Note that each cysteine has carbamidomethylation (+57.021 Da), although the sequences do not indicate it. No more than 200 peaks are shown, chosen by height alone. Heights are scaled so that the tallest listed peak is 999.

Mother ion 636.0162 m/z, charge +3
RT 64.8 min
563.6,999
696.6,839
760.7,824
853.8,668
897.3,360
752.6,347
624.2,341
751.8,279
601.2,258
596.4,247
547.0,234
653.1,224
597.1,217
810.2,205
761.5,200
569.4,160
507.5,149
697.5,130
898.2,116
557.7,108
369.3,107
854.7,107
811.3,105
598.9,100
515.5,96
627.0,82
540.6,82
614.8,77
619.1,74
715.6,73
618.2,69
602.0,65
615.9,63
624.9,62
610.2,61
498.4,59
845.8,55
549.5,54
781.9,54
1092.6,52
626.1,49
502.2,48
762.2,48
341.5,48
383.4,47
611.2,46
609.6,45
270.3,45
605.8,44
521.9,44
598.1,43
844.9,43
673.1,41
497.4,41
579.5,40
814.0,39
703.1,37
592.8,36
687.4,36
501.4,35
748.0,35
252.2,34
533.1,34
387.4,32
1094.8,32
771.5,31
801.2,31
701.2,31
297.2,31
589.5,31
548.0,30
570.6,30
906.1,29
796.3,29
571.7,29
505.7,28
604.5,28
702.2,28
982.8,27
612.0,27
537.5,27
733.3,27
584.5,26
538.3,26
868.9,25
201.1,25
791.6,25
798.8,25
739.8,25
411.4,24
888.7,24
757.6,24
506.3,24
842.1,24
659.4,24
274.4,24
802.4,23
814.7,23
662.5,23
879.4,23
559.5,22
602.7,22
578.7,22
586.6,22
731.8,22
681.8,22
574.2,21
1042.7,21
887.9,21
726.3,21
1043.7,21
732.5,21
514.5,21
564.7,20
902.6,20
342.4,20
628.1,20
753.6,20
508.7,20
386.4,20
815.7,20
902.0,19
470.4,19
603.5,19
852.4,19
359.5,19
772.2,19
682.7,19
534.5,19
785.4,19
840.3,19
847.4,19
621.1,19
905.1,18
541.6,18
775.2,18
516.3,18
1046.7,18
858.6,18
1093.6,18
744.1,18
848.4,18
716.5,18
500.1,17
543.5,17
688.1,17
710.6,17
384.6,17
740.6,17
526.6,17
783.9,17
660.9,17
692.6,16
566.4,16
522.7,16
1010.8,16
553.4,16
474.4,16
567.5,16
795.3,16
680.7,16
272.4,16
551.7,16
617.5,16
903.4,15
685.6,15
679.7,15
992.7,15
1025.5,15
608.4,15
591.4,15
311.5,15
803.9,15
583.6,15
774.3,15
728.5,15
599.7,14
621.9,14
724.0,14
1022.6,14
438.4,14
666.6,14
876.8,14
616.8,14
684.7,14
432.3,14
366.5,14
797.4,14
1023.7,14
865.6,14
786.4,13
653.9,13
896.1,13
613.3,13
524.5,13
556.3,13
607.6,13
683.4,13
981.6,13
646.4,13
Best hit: ISSVQSIVPALEIAN[Deamidated]AHR
Conf.: high, 90%
Next best: none in contention
Molecular formula: C83H140N24O27 | Monoisotopic mass: 1905.0320 Da | Bond coverage: 11 of 17 | From protein: 60 kDa heat shock protein, mitochondrial (Hspd1, P63038) | Neutral mass: 1905.027 Da | Order not shown by the fragments: P9-A10, L11-I13, A14-N15, A16-R18
Ions assigned: 383.4: y3 | 569.4: y5 | 1092.6: y10 | 547.0: y10++ | 596.4: y11++ | 653.1: y12++ | 696.6: y13++ | 760.7: y14++ | 507.5: y14+++ | 810.2: y15++ | 540.6: y15+++ | 853.8: y16++ | 897.3: y17++ | 387.4: b4 | 515.5: b5 | 715.6: b7 | 982.8: b10 | 369.3: b4-H2O | 384.6: y3 isotope | 516.3: b5 isotope | 570.6: y5 isotope | 716.5: b7 isotope | 1093.6: y10 isotope

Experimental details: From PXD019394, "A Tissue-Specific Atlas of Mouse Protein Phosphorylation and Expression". The biological material was derived from Mus musculus. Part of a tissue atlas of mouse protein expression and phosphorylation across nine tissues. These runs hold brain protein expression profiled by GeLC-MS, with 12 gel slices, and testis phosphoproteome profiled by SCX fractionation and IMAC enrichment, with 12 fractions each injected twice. Conditions of this sample: run type: fraction series; material: brain; extract: whole proteome, in-gel tryptic digest; fraction: 7. Peptides were produced with trypsin as the protease. Spectra from LTQ Orbitrap, fragmentation method CID. The fragment scans are low resolution (about ±0.5 m/z).